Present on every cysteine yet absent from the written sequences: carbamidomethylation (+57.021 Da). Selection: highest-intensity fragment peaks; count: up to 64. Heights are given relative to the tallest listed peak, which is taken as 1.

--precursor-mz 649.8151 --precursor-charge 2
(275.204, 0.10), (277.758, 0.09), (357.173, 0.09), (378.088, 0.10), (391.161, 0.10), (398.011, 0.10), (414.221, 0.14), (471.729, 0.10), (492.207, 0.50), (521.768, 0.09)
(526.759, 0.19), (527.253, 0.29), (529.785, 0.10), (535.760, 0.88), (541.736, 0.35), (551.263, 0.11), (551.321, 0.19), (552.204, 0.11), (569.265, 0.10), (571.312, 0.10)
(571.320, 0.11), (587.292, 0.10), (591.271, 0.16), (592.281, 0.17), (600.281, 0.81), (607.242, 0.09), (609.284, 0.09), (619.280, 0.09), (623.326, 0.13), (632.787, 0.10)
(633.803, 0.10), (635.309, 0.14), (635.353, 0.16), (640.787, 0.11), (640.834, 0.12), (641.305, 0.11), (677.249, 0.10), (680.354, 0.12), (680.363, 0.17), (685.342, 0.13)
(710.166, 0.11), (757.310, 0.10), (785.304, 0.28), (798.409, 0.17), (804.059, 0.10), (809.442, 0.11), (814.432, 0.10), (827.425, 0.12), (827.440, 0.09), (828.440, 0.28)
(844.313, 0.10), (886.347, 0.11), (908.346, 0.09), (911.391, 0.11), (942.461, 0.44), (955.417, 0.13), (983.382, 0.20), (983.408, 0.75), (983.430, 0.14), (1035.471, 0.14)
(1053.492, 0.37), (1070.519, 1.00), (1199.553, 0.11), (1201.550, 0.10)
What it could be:
  VEQDFEEFKK 99%
Mass error: -2.6 ppm; Protein: Tetratricopeptide repeat protein (NEF87_004034, A0ABY6HYW2); Location: 1843-1852; Taxon: Candidatus Lokiarchaeum; Precursor neutral mass: 1297.616 Da; Order taken from the database: E7-F8
Ion assignments: y2 = 275.20 | b3 = 357.17 | int. QDF = 391.16 | y6 2+ = 414.22 | y7 2+ = 471.73 | y8-H2O 2+ = 526.76 | y8-NH3 2+ = 527.25 | y8 2+ = 535.76 | y4 = 551.32 | y9-H2O 2+ = 591.27 | y9 2+ = 600.28 | b5 = 619.28 | prec-NH3 2+ = 641.31 | y5 = 680.36 | y6 = 827.43 | y7 = 942.46 | y8-NH3 = 1053.49 | y8 = 1070.52 | y9 = 1199.55

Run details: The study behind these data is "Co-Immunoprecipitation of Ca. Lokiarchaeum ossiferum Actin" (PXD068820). Taxon: Candidatus Lokiarchaeum ossiferum. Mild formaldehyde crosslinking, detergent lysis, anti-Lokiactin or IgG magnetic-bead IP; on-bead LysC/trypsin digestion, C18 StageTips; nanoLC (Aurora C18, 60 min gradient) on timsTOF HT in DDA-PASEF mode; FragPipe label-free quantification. Conditions of this sample: material: formaldehyde-crosslinked cell lysate; treatment: anti-Lokiactin antibody pull-down; extract: immunoprecipitation, on-bead digest. The proteins were cleaved with trypsin. Acquisition instrument: timsTOF HT.